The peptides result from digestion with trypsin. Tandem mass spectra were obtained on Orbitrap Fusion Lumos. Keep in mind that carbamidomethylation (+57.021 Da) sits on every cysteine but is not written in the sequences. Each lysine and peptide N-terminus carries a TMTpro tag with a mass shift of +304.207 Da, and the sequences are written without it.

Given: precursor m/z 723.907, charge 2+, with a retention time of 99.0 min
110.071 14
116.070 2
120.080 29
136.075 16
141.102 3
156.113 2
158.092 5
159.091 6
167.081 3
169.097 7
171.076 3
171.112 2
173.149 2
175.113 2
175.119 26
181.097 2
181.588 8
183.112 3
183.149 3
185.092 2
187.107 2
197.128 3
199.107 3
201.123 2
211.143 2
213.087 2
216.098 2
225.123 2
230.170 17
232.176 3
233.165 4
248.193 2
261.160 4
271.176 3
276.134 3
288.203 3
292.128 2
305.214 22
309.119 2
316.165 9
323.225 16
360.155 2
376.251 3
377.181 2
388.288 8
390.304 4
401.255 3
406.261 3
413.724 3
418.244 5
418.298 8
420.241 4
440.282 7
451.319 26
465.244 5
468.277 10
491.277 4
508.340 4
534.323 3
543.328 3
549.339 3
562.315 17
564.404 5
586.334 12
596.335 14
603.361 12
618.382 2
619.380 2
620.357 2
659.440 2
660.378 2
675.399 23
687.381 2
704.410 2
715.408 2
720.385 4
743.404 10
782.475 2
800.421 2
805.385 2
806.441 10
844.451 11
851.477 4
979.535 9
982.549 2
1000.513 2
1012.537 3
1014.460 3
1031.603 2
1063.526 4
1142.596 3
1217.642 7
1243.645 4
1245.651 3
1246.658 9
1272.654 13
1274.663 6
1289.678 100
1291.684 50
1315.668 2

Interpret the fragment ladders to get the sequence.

The precursor is at m/z 723.907, its charge is 2+, and its neutral mass is 1445.799 Da.

Series: y; read from: C-terminus; start: water plus a proton (19.018):
y1 175.119: +156.101 = R
y2 288.203: +113.084 = L/I
y? 603.361: +315.158 = an open gap
y? 704.410: +101.049 = T
y? 851.477: +147.067 = F
y? 979.535: +128.058 = Q
From the final y ion to the whole peptide (MH+): 467.27 = Y with the terminal +304.21

b ladder, read from the N-terminal end, beginning with a proton (1.007):
b1 468.277: +467.270 = Y with the terminal +304.21
b2 596.335: +128.058 = Q
b3 743.404: +147.069 = F
b4 844.451: +101.047 = T
b6 1012.537: +168.086 = possibly A + P (order not shown)
From the final b ion to the whole peptide (MH+ minus water): 416.26 = an open gap

Given the precursor mass, the b ion at 1012.537 and the y ion at 288.203 break bonds that are 147.07 apart: F

Putting the steps together: YQFT<168.086>FLR. This is not a full sequence. L stands for leucine or isoleucine, which have the same mass.

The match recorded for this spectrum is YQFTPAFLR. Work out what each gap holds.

168.086 Da is PA, whose residues add up to 168.090.
Whole peptide: calculated 1445.799 Da, measured 1445.799.

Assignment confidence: 0.99
Peak identities: 120.080 = imm(F) | 136.075 = imm(Y) | 158.092 = y1-NH3 | 175.119 = y1 | 271.176 = y2-NH3 | 288.203 = y2 | 305.214 = intact tag | 316.165 = int PAF | 377.181 = int QFT | 418.244 = y3-NH3 | 440.282 = a1 | 468.277 = b1 | 586.334 = y5-NH3 | 596.335 = b2 | 603.361 = y5 | 687.381 = y6-NH3 | 704.410 = y6 | 715.408 = a3 | 743.404 = b3 | 844.451 = b4 | 851.477 = y7 | 979.535 = y8 | 1012.537 = b6